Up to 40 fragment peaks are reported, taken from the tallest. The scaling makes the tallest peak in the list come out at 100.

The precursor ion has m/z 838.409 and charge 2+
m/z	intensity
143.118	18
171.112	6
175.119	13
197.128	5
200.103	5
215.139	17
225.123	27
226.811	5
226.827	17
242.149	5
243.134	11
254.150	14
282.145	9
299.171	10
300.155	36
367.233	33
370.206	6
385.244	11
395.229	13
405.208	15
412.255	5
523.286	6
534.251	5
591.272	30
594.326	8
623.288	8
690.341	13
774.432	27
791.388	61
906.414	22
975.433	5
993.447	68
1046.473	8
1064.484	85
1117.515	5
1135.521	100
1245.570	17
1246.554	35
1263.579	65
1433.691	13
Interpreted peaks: 143.118 = LG-CO internal, 171.112 = LG internal, 175.119 = y1, 200.103 = QA internal, 215.139 = a2, 225.123 = b2-H2O, 242.149 = IQ internal, 243.134 = b2, 282.145 = b3-H2O, 299.171 = GIQ internal, 300.155 = b3, 370.206 = GIQA internal, 395.229 = b4-H2O, 405.208 = y3, 412.255 = LGIQ internal, 523.286 = b5-H2O, 534.251 = y4, 591.272 = y5, 594.326 = b6-H2O, 623.288 = y12-H2O++, 690.341 = y6, 791.388 = y7, 906.414 = y8, 975.433 = y9-H2O, 993.447 = y9, 1046.473 = y10-H2O, 1064.484 = y10, 1117.515 = y11-H2O, 1135.521 = y11, 1245.570 = y12-H2O, 1246.554 = y12-NH3, 1263.579 = y12, 1433.691 = y14
Putative IDs:
1. ELGIQAASDTVGETER [almost certain, 99%]
Chemical formula: C68H114N20O29; Theoretical neutral mass: 1674.8061 Da; Matched intensity: 87%; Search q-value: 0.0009; Neutral mass: 1674.803 Da; Order not fixed by the main ion series: E1-L2, T14-E15

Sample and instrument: The proteins were cleaved with trypsin. Instrument = Orbitrap Fusion Lumos.